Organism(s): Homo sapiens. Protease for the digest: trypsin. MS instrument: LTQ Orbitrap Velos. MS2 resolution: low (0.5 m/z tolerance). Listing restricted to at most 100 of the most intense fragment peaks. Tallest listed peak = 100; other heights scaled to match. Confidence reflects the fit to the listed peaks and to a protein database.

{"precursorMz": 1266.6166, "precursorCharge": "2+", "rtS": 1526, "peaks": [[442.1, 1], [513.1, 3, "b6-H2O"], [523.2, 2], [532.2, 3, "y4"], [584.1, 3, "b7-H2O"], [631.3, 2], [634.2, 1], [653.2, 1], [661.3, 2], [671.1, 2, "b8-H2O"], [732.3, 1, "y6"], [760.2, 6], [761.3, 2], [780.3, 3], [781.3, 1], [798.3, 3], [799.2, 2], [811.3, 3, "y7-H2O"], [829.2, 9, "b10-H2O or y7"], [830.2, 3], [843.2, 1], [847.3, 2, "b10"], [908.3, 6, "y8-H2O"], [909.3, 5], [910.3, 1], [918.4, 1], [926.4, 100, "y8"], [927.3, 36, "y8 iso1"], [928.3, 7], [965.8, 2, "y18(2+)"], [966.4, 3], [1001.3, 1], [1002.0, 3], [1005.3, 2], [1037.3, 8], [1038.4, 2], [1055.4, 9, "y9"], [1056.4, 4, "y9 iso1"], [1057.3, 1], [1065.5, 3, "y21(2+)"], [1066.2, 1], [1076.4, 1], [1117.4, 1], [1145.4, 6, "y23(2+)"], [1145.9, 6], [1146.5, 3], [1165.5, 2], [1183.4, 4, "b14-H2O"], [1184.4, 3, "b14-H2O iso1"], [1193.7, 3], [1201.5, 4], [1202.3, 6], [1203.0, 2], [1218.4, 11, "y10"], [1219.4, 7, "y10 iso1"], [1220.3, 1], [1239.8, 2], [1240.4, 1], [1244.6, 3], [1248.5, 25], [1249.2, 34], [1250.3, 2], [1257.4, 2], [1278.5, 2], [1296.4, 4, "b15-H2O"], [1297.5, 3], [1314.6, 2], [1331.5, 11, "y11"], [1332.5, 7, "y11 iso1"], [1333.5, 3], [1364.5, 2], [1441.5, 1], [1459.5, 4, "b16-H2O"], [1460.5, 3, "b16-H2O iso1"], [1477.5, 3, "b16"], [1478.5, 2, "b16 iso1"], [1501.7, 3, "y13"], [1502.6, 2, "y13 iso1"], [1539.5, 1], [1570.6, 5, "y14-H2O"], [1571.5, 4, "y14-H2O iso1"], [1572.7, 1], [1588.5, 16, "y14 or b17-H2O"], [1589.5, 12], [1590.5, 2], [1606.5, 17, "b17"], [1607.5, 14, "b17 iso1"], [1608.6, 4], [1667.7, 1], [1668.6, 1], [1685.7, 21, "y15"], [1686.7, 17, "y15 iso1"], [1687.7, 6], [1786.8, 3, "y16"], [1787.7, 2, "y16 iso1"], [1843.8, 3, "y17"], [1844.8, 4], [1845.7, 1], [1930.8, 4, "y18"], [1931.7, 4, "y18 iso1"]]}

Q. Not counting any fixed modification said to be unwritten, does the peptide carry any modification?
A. None to report.

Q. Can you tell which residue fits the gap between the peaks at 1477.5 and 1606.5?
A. The match is glutamate (E): gap 129.0, residue mass 129.0.

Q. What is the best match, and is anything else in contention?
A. ELGCGAASGTPSGILYEPPAEKEQK
Chance of being right: 99%
Could also be: none

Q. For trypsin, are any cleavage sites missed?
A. Missed sites: 1, after K22.

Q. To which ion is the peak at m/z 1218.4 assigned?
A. At m/z 1218.4 the ion is y10, which denotes the last 10 residues (YEPPAEKEQK), charge 1+.